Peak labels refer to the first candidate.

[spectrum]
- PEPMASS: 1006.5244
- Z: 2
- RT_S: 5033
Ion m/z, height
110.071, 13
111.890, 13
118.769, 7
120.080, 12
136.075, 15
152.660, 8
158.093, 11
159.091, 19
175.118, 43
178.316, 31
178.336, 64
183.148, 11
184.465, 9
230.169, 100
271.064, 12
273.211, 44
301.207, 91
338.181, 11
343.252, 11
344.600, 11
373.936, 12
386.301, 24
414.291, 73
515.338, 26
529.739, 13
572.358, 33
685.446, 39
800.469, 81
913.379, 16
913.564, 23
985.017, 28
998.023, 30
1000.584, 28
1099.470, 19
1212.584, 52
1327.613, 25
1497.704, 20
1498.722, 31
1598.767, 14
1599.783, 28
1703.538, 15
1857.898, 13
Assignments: 175.118 y(1) +R, 338.181 y(2) +Y, 1212.584 y(9), 1327.613 y(10) +D, 1497.704 y(12) +GI, 1598.767 y(13) +T, 301.207 b(1) +[+229.1629]-A, 414.291 b(2) +L, 515.338 b(3) +T, 572.358 b(4) +G, 685.446 b(5) +I, 800.469 b(6) +D, 913.564 b(7) +L, 1000.584 b(8) +S, 158.093 y(1)-17, 273.211 a(1), 386.301 a(2), 998.023 parent-17^2, 136.075 immonium Y, 159.091 immonium W, 230.169 intact tag
Candidates:
- [+229.1629]-ALTGIDLSVC[+57.0215]TQWYR (confidence 99%)
Modified residues: a TMT 6/10/11-plex tag on the N-terminus and carbamidomethylation on C10
Mass error: -2.9 ppm
Explained intensity: 68%
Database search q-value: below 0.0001
Precursor neutral mass: 2011.034 Da

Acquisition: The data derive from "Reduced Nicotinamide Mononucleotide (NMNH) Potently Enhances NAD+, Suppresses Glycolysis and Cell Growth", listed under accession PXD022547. In terms of species, the sample is from Homo sapiens. The sample: material: cultured cells. Digestion protease: trypsin. The mass spectrometer used was Orbitrap Fusion Lumos, with HCD as the fragmentation method.